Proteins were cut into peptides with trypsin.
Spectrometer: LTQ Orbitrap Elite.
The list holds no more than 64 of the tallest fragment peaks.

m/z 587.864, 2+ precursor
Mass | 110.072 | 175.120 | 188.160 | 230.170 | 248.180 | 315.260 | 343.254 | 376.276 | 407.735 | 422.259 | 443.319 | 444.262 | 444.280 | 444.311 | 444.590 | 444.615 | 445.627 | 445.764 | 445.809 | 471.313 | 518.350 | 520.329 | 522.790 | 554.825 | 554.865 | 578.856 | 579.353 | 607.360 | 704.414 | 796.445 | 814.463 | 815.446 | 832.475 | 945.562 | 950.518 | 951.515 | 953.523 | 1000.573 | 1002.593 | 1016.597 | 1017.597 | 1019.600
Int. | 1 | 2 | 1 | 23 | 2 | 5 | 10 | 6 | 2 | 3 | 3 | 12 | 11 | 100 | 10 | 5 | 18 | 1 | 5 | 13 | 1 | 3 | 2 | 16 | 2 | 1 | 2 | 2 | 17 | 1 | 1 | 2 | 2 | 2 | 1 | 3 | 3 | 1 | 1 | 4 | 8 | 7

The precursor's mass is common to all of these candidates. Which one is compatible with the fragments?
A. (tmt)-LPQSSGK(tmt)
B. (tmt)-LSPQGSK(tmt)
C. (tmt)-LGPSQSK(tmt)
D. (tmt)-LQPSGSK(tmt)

Answer: D

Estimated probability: 99%
Identified fragments: 230.170 [cleaved tag] | 315.260 [a1] | 343.254 [b1] | 376.276 [y1] | 407.735 [y6-18^2] | 443.319 [a2] | 471.313 [b2] | 520.329 [y3] | 578.856 [precursor-18^2] | 579.353 [precursor-17^2] | 607.360 [y4] | 704.414 [y5] | 814.463 [y6-18] | 815.446 [y6-17] | 832.475 [y6]